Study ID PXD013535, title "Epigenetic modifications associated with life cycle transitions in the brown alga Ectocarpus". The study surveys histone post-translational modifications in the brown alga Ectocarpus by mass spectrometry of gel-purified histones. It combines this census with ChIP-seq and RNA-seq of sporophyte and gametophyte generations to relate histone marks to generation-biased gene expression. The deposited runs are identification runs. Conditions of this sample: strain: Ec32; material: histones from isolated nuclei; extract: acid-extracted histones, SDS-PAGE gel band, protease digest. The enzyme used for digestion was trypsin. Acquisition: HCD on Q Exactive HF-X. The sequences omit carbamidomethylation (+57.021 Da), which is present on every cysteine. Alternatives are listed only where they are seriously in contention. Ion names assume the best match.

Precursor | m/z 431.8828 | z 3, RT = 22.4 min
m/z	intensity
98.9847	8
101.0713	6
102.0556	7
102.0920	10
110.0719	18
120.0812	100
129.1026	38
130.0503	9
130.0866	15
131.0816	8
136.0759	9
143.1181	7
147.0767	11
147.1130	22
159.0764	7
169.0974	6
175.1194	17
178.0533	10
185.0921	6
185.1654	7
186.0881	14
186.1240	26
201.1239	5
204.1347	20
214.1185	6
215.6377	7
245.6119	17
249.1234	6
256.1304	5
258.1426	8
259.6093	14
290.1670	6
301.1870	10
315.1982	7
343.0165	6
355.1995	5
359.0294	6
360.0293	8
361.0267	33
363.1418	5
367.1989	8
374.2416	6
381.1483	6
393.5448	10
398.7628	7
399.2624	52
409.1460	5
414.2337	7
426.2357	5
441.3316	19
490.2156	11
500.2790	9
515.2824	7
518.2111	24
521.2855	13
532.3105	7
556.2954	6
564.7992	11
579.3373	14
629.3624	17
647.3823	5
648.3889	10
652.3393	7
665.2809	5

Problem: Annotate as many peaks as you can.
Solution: 147.1130 y1+ +K, 374.2416 y3+ +VQ, 532.3105 y5+ +SA, 629.3624 y6+ +P, 381.1483 b3+ +HEN, 518.2111 b4+ +H, 259.6093 b4++, 665.2809 b5+ +F, 129.1026 y1-H2O+, 130.0866 y1-NH3+, 258.1426 y2-NH3+, 515.2824 y5-NH3+, 363.1418 b3-H2O+, 490.2156 a4+, 256.1304 internal PSA, 355.1995 internal PSAV, 101.0713 Q immonium, 102.0556 E immonium, 110.0719 H immonium, 120.0812 F immonium

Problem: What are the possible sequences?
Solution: HENHFPSAVQK
How sure: 99%

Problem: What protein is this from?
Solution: Oxidoreductase, NAD-binding, myo-inositol 2-dehydrogenase (Esi_0110_0059, D7FHR9), residues 286 to 296.

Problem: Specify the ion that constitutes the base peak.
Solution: Assignment for m/z 120.0812: F immonium, i.e. the immonium ion of phenylalanine.

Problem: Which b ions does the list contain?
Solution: b3, b4 and b5.

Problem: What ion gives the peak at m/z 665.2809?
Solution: The ion b5+ gives the peak at m/z 665.2809; it corresponds to the first 5 residues (HENHF), charge 1+.